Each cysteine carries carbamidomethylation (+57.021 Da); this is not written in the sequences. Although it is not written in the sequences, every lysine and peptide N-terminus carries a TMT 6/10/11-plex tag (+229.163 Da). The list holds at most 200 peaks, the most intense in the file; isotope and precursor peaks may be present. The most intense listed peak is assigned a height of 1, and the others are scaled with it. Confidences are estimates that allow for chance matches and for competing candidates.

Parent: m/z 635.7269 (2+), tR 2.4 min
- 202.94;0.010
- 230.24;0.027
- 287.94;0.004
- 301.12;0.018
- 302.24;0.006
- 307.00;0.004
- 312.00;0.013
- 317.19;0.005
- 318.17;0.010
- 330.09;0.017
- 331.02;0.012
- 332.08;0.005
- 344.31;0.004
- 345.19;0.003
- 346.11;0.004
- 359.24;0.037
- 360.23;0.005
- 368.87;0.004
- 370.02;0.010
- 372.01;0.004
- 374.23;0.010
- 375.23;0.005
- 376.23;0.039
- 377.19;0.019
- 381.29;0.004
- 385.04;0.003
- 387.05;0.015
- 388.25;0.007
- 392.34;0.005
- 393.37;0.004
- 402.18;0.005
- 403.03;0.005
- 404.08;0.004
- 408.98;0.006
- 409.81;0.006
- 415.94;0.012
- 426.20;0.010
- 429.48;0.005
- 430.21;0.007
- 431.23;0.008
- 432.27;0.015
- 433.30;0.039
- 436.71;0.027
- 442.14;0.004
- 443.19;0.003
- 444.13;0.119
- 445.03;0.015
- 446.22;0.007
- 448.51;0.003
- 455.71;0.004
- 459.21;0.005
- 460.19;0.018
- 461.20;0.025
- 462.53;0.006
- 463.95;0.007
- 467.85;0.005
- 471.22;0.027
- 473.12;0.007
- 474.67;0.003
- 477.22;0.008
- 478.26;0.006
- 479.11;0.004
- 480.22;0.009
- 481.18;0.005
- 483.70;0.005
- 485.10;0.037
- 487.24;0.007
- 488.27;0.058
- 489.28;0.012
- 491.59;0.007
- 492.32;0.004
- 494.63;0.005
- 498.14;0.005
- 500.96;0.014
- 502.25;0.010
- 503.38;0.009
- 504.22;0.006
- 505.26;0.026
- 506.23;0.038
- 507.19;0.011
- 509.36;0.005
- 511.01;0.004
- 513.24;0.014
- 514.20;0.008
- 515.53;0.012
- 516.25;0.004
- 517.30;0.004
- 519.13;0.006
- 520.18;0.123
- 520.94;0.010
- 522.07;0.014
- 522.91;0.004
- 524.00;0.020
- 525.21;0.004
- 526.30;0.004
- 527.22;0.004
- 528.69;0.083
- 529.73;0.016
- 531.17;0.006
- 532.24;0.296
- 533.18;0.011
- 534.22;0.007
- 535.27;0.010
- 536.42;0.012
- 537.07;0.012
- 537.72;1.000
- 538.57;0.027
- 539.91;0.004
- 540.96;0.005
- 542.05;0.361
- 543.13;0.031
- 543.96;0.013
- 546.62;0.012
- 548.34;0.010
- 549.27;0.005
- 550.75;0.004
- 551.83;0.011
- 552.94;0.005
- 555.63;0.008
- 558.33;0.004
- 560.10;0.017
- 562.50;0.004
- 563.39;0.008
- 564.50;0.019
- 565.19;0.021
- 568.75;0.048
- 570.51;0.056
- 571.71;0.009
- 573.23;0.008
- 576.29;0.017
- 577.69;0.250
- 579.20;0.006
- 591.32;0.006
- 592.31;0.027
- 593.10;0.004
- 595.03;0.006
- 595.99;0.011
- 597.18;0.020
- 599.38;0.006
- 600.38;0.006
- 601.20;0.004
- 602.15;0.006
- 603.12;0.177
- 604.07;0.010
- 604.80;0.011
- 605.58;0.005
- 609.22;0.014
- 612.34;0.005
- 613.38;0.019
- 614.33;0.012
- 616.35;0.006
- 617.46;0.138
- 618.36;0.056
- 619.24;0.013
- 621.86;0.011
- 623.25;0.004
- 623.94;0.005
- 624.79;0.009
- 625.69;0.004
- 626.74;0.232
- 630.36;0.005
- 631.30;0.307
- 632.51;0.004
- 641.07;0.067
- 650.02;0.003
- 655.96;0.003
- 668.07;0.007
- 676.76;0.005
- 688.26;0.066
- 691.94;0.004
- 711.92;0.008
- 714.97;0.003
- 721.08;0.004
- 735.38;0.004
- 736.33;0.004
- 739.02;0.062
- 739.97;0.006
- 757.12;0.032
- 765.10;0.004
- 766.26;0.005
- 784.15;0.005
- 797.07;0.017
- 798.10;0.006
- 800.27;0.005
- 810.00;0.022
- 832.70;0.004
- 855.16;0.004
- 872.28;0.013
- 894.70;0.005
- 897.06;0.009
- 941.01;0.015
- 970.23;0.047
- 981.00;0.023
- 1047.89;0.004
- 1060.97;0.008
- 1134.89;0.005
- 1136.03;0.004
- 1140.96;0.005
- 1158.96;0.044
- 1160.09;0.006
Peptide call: GSSAVGS(ph)DS(ph)D, 0.99
Monoisotopic mass: 1269.4366 Da
Precursor mass error: +2.1 ppm
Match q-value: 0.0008
Protein match: Integrator complex subunit 3 (INTS3, Q68E01)
Residues the ladder does not order: G1-S3, S7-D8, S9-D10
Peak identities:
433.30: a3
444.13: b3-NH3
445.03: b3-NH3 iso1
461.20: b3
485.10: y4-H3PO4
532.24: b4
533.18: b4 iso1
542.05: y5-H3PO4
543.13: y5-H3PO4 iso1
626.74: precursor-H2O^2+
631.30: b5
641.07: y6-H3PO4
688.26: b6
739.02: y6
739.97: y6 iso1
810.00: y7
970.23: b8

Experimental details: The sample was sourced from Homo sapiens. Sample conditions: strain: HEK293T; material: cells; extract: phosphopeptide enrichment (Fe-NTA); fraction: 1. The proteins underwent trypsin digestion. Fragmentation was carried out by CID, with Orbitrap Fusion Lumos as the instrument. MS2 resolution: low (0.5 m/z tolerance).